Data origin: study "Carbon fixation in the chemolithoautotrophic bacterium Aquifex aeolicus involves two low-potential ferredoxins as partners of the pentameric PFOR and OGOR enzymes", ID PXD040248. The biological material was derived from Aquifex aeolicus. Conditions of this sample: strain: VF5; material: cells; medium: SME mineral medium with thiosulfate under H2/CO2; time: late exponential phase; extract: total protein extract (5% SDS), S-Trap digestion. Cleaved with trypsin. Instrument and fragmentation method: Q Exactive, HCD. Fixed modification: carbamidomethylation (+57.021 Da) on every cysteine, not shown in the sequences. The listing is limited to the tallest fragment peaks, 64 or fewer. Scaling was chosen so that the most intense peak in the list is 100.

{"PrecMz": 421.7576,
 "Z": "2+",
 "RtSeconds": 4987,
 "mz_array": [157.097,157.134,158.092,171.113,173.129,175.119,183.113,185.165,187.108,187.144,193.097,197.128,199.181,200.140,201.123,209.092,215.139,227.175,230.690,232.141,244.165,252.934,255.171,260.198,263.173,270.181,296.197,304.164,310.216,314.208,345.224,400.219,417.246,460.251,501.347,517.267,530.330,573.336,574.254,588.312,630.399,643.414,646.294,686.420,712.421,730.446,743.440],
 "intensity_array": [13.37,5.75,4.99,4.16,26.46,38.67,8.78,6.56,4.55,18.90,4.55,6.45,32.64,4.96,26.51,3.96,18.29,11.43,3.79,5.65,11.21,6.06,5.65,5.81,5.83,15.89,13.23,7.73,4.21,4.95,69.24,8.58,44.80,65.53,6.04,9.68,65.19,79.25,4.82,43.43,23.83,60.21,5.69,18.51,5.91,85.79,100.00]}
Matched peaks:
m/z 175.119: y1 +R
m/z 232.141: y2 +G
m/z 345.224: y3 +I
m/z 460.251: y4 +D
m/z 573.336: y5 +I
m/z 686.420: y6 +I
m/z 743.440: y7 +G
m/z 157.097: b2 +VG
m/z 270.181: b3 +I
m/z 158.092: y1-NH3
m/z 171.113: internal GI
m/z 199.181: internal II-CO
m/z 227.175: internal II
Candidates, best first:
- VGIIDIGR (0.99)
Mods: none
Molecular formula: C37H67N11O11
Monoisotopic mass: 841.5022 Da
Mass error: -1.8 ppm
Intensity explained: 45%
Bond coverage: 7 of 7
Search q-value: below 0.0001
Protein match: Methyltransferase type 11 domain-containing protein (aq_338, O66670)
Residues: 136-143
Precursor neutral mass: 841.501 Da